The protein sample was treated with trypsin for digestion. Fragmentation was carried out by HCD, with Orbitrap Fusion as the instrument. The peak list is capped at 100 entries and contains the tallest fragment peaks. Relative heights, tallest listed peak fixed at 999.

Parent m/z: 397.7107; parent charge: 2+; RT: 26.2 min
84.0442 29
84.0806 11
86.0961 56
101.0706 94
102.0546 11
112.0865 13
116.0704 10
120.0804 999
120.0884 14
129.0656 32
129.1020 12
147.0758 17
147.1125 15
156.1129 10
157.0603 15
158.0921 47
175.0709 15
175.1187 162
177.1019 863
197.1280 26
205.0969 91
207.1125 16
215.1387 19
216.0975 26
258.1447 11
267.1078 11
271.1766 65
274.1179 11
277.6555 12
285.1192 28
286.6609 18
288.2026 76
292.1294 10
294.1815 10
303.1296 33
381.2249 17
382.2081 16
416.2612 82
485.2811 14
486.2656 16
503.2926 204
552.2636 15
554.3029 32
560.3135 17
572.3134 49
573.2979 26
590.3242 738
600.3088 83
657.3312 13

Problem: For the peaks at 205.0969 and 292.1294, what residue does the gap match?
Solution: For a gap of 87.0325, the match is serine (S), with residue mass 87.0320.

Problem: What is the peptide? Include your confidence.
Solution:
#1 GFSSQLR | 99%

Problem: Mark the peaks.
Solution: imm. F = 120.0804 | a2 = 177.1019 | y5 = 590.3242 | y4 = 503.2926 | y1 = 175.1187 | imm. Q = 101.0706 | b2 = 205.0969 | y3 = 416.2612 | y2 = 288.2026 | y2-NH3 = 271.1766 | imm. L/I = 86.0961 | y5-H2O = 572.3134 | y1-NH3 = 158.0921 | internal-SSQ = 303.1296 | imm. Q-NH3 = 84.0442 | internal-SSQ-H2O = 285.1192 | y5-NH3 = 573.2979 | internal-SQ = 216.0975 | y5-H2O++ = 286.6609 | internal-SS-CO = 147.0758 | y4-NH3 = 486.2656 | internal-SS-H2O = 157.0603 | internal-SS = 175.0709 | y4-H2O = 485.2811 | imm. R-NH3 = 112.0865 | b3-H2O = 274.1179 | b3 = 292.1294

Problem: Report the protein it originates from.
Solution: Elongation factor 2 (LOS1, Q9ASR1), residues 780 to 786.

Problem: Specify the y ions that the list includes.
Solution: y1, y2, y3, y4 and y5.

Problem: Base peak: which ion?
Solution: Ion imm. F is the peak at m/z 120.0804: the immonium ion of phenylalanine.